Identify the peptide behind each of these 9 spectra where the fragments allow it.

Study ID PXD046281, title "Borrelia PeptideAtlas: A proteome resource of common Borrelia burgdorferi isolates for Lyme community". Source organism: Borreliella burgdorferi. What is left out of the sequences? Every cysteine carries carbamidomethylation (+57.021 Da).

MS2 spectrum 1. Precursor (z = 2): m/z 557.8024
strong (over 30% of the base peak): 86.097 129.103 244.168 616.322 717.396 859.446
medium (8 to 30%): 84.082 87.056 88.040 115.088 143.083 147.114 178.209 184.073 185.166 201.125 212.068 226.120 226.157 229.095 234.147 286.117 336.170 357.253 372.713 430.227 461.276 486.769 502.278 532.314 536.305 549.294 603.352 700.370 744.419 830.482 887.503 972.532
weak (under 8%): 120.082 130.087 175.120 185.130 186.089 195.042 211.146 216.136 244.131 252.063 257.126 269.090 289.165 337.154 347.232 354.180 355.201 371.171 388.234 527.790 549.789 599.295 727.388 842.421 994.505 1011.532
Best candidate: [+42.0106]-VIDKNNVNR with an M+1 precursor, probable
Elemental formula: C46H80N16O16
Bond coverage: 8 of 8
Peaks accounted for:
y1 +R 175.120
y2 +N 289.165
y3 +V 388.234
y4 +N 502.278
y5 +N 616.322
y6 +K 744.419
y6^2 372.713
y7 +D 859.446
y7^2 430.227
y8 +I 972.532
y8^2 486.769
y5-NH3 599.295
y6-NH3 727.388
y7-NH3 842.421
immonium K-NH3 84.082
immonium L/I 86.097
immonium N 87.056
immonium D 88.040

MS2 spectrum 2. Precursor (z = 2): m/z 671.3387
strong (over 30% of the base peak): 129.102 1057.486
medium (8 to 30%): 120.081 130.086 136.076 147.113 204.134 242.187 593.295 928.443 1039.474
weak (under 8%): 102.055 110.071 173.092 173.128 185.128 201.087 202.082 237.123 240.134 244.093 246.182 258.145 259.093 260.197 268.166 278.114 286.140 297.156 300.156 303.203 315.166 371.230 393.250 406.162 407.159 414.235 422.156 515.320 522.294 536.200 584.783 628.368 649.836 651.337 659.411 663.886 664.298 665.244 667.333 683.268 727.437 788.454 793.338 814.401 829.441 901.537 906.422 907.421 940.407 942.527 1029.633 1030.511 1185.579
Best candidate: [+42.0106]-IKENYEEFVK with an M+1 precursor, probable
Elemental formula: C62H93N13O20
Bond coverage: 9 of 9
Peaks accounted for:
y1 +K 147.113
y2 +V 246.182
y3 +F 393.250
y4 +E 522.294
y5 +E 651.337
y6 +Y 814.401
y7 +N 928.443
y8 +E 1057.486
y9 +K 1185.579
y9^2 593.295
y1-H2O 129.102
y1-NH3 130.086
y8-H2O 1039.474
y9-NH3^2 584.783
EEF internal 406.162
ENY internal 407.159
YEE internal 422.156
ENYE internal 536.200
immonium E 102.055
immonium F 120.081
immonium Y 136.076

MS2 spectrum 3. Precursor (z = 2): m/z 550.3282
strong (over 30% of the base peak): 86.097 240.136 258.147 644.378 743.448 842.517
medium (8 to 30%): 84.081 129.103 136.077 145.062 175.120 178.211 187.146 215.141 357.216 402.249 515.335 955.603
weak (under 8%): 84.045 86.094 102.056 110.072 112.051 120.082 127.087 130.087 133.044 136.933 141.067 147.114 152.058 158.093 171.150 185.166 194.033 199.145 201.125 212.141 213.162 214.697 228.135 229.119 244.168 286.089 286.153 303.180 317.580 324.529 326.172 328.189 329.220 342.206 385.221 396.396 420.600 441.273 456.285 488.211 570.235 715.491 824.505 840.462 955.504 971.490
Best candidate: [+42.0106]-TIVVEIVQR with an M+1 precursor, probable
Elemental formula: C49H87N13O15
Bond coverage: 8 of 8
Peaks accounted for:
y1 +R 175.120
y2 +Q 303.180
y3 +V 402.249
y4 +I 515.335
y5 +E 644.378
y6 +V 743.448
y7 +V 842.517
y8 +I 955.603
y1-NH3 158.093
y2-NH3 286.153
y3-NH3 385.221
y7-H2O 824.505
VV-CO internal 171.150
IV-CO internal 185.166
VV internal 199.145
VE-CO internal 201.125
IV internal 213.162
VQ internal 228.135
VE internal 229.119
VVE internal 328.189
VEI internal 342.206
IVVE internal 441.273
immonium E-H2O 84.045
immonium L/I 86.097
immonium E 102.056

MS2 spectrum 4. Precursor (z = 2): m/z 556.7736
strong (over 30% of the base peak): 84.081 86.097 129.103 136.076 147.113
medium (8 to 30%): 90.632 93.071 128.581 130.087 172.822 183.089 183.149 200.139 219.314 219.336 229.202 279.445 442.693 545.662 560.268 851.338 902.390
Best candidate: unidentified

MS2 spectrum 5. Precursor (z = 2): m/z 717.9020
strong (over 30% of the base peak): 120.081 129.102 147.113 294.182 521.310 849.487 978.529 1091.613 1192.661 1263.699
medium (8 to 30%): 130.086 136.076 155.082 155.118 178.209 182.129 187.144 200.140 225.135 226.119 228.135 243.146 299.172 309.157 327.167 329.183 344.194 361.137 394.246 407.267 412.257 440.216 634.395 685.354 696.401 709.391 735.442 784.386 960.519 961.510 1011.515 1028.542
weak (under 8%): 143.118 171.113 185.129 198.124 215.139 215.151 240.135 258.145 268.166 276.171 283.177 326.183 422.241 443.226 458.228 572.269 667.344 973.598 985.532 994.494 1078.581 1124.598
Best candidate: unassigned

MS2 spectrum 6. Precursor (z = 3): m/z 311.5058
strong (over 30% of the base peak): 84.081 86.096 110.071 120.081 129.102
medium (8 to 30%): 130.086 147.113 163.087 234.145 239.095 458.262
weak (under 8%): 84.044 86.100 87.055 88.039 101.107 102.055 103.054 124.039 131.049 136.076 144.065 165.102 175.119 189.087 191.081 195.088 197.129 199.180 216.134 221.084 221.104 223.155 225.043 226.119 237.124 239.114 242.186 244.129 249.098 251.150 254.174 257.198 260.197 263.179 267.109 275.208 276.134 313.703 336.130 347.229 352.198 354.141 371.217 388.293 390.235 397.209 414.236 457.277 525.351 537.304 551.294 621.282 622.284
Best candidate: [+42.0106]-FDTHIKK with an M+2 precursor, probable
Elemental formula: C43H67N11O12
Bond coverage: 6 of 6
Peaks accounted for:
y1 +K 147.113
y2 +K 275.208
y3 +I 388.293
y4 +H 525.351
y4^2 263.179
y5^2 +T 313.703
y6^2 +D 371.217
y1-H2O 129.102
y1-NH3 130.086
y2-H2O 257.198
TH-H2O internal 221.104
HI-CO internal 223.155
TH internal 239.114
IK internal 242.186
HI internal 251.150
DTH-H2O internal 336.130
THI internal 352.198
DTH internal 354.141
immonium K-NH3 84.081
immonium L/I 86.096
immonium D 88.039
immonium K 101.107
immonium H 110.071
immonium F 120.081

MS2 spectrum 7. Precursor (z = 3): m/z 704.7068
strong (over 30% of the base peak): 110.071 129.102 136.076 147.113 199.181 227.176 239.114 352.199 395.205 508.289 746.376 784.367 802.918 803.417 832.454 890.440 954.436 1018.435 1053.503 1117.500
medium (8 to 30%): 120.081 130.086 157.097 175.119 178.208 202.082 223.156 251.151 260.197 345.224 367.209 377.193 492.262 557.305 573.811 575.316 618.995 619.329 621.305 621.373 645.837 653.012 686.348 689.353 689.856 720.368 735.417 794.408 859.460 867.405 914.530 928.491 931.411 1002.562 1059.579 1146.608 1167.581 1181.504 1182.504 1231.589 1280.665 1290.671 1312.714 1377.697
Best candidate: [+42.0106]-ITHIINSGSSGGIKENSNLK with an M+1 precursor, probable
Elemental formula: C89H151N27O32
Bond coverage: 13 of 19
Peaks accounted for:
y1 +K 147.113
y2 +L 260.197
y5 +NSN 575.316
y7 +KE 832.454
y9 +GI 1002.562
y10 +G 1059.579
y11 +S 1146.608
y11^2 573.811
y13 +GS 1290.671
y13^2 645.837
y14 +S 1377.697
y14^2 689.353
y15^2 +N 746.376
y16^2 +I 802.918
y17^2 +I 859.460
y18^3 +H 618.995
y1-H2O 129.102
y1-NH3 130.086
y5-H2O 557.305
y6-H2O 686.348
y16-NH3^2 794.408
SGG internal 202.082
THI internal 352.199
immonium H 110.071
y18^3 isotope 619.329
y14^2 isotope 689.856
y16^2 isotope 803.417

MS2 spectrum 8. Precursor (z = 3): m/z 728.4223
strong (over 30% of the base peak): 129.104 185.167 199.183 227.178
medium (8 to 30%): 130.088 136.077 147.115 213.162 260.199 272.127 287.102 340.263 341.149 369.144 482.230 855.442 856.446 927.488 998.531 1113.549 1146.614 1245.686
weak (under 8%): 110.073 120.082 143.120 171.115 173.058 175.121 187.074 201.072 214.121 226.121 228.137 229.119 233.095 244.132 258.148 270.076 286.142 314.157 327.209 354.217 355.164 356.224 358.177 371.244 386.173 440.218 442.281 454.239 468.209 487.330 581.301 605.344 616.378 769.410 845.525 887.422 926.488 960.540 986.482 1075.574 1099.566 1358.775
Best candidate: no reliable match

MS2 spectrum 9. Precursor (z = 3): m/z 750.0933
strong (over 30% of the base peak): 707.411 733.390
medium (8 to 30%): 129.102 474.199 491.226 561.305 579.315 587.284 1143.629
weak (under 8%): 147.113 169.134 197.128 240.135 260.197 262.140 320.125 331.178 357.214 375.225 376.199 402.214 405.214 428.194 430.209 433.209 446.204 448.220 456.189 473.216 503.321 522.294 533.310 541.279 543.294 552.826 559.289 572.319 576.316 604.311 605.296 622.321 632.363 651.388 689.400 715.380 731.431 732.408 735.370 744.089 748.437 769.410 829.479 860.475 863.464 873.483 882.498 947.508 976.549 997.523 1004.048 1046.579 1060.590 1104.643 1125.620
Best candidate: no reliable match